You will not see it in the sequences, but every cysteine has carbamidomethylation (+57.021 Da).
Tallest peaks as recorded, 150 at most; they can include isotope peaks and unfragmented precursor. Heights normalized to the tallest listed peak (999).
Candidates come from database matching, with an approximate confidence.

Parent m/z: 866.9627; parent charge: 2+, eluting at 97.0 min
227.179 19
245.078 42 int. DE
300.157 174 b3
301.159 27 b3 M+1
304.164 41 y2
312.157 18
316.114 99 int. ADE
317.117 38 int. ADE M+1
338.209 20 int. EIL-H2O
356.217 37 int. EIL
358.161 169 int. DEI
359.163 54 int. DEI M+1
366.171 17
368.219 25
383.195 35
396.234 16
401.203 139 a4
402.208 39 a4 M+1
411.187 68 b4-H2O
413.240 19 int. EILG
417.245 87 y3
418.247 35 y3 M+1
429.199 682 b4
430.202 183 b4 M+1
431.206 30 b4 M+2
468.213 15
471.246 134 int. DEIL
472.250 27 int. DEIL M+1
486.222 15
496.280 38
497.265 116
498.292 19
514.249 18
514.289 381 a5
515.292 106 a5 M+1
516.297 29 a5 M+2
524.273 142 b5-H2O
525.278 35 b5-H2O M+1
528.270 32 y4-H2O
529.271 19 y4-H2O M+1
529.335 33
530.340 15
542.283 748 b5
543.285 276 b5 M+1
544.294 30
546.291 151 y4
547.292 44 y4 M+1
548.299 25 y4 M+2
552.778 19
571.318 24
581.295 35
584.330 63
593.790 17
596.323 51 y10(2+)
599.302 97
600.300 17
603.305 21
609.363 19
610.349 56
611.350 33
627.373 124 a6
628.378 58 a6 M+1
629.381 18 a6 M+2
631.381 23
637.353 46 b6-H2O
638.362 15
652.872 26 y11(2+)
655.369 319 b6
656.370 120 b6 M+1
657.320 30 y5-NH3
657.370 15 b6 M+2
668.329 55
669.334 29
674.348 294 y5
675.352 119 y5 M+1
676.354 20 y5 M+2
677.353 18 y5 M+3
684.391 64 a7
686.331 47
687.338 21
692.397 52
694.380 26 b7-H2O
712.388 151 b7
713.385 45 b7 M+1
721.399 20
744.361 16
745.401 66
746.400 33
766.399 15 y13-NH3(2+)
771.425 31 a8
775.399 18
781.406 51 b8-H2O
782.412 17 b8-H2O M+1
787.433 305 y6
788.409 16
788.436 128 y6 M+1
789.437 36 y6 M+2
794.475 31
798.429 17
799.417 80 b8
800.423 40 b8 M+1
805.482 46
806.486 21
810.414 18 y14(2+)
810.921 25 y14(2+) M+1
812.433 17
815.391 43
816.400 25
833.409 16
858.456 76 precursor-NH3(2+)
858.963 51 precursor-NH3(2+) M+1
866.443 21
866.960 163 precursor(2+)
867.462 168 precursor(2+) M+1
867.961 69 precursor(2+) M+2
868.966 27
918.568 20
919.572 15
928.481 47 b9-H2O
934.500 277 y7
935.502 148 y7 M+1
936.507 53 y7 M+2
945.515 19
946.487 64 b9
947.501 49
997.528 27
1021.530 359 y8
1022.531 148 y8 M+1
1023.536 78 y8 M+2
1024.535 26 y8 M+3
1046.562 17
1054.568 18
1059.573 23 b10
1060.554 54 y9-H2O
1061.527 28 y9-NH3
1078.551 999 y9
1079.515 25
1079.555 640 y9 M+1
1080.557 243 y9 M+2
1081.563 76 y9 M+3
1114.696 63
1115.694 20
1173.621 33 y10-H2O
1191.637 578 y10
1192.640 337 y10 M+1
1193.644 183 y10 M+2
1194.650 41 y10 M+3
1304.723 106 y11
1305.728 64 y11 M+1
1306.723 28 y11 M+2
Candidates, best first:
1) LADEILGSFLQELER (near certain, 99%)
PTMs: none; Elemental formula: C77H125N19O26; Calculated mass: 1731.9043 Da; Backbone bonds with an ion: 12 of 14; Observed mass: 1731.911 Da

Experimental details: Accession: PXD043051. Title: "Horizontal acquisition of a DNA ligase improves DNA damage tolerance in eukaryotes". Organism(s): Adineta vaga. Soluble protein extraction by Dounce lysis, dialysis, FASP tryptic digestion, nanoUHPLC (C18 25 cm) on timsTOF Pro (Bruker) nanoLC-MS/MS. Experimental condition: material: whole animal soluble protein extract. Cleaved with trypsin. Spectrometer: timsTOF Pro.